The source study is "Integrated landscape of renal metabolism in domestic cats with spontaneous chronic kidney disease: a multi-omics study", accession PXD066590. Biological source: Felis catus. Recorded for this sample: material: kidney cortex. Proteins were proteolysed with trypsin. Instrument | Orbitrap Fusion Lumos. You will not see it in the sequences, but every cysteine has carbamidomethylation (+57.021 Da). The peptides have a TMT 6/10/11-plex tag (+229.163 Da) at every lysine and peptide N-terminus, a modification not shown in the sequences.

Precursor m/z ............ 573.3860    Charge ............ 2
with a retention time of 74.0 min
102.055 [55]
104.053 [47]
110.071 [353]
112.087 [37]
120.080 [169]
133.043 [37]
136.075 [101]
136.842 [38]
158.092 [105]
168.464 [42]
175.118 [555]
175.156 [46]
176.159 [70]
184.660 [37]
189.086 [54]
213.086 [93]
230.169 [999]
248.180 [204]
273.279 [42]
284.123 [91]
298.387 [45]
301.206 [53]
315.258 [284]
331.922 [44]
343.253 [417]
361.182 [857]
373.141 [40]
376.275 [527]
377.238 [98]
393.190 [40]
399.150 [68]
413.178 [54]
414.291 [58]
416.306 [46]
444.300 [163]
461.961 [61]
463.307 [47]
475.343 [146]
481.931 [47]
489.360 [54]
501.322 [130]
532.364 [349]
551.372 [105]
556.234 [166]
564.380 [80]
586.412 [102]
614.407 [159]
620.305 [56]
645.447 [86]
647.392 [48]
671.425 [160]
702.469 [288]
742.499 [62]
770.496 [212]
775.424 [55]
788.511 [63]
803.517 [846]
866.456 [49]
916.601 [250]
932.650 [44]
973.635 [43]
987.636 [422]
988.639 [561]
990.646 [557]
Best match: ITGLGVK
Confidence in the match: confident
Calculated mass: 1144.7585 Da
Error: -1.0 ppm
Share of listed intensity explained: 45%
Backbone bonds with an ion: 6 of 6
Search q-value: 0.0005
From protein: Regucalcin (RGN, A0ABI7W8U4)
Position in protein: 370-376
Observed mass: 1144.757 Da
Stretches of unproven order: none
Annotation: intact tag = 230.169, a1 = 315.258, b1 = 343.253, y1 = 376.275, a2 = 416.306, b2 = 444.300, y2 = 475.343, b3 = 501.322, y3 = 532.364, prec-18^2+ = 564.380, a4 = 586.412, b4 = 614.407, y4 = 645.447, b5 = 671.425, y5 = 702.469, a6 = 742.499, b6 = 770.496, y6 = 803.517